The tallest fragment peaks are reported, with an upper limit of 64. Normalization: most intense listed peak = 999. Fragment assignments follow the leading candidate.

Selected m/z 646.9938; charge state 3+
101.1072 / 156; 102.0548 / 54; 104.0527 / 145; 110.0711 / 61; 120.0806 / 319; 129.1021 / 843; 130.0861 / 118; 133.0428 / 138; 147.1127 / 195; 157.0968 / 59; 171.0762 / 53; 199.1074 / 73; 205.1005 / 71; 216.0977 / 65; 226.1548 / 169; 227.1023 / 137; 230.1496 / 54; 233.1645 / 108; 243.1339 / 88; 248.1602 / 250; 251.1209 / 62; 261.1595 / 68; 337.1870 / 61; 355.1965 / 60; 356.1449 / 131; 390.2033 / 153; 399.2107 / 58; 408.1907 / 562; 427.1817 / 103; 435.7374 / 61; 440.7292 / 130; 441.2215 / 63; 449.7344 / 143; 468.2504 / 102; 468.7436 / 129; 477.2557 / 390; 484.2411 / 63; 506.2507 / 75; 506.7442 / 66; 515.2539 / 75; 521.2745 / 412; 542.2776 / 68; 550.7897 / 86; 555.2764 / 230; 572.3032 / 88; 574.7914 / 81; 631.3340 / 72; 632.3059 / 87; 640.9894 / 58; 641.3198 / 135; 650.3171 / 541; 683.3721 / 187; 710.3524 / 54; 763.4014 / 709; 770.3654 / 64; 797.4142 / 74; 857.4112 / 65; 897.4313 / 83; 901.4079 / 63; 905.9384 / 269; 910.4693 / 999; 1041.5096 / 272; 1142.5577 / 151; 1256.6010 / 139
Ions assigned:
- y1, 147.1127
- y2, 248.1602
- y3, 408.1907
- y4, 521.2745
- y5, 650.3171
- y6, 763.4014
- y7, 910.4693
- y8, 1041.5096
- y9, 1142.5577
- y10, 1256.6010
- y14^2, 857.4112
- y15^2, 905.9384
- b2, 226.1548
- b3, 355.1965
- b4, 484.2411
- b5, 555.2764
- b6, 683.3721
- b7, 797.4142
- b7^2, 399.2107
- b8^2, 449.7344
- b9^2, 515.2539
- y1-18, 129.1021
- y1-17, 130.0861
- y2-18, 230.1496
- y5-18, 632.3059
- y15-17^2, 897.4313
- b3-18, 337.1870
- b7-18^2, 390.2033
- b8-18^2, 440.7292
- b8-17^2, 441.2215
- b9-18^2, 506.2507
- b9-17^2, 506.7442
- a1, 101.1072
- precursor-18^3, 640.9894
- precursor-17^3, 641.3198
- int(PE-28), 199.1074
- int(NT), 216.0977
- int(PE), 227.1023
- int(FL-28), 233.1645
- int(LE), 243.1339
- int(FL), 261.1595
- int(PEE), 356.1449
- int(PEEA), 427.1817
- immonium E, 102.0548
- immonium M, 104.0527
- immonium F, 120.0806
- immonium C(cam), 133.0428
Top hit: KPEEAKNTMFLEIC[+57.0215]TK (secure, 99%)
Modifications: carbamidomethylation on C14
Calculated mass: 1937.9591 Da
Precursor error: +0.3 ppm
Intensity explained: 85%
Backbone bonds with an ion: 15 of 15
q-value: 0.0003
Source protein: Complement C3 (C3, P01027)
Position in protein: 1376-1391
Protein's organism: Mus musculus
Stretches of unproven order: none

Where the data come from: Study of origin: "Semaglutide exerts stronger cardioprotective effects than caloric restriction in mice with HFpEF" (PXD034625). Organism: Mus musculus. The sample: material: blood plasma. The proteins were cleaved with trypsin. Dissociation method: HCD.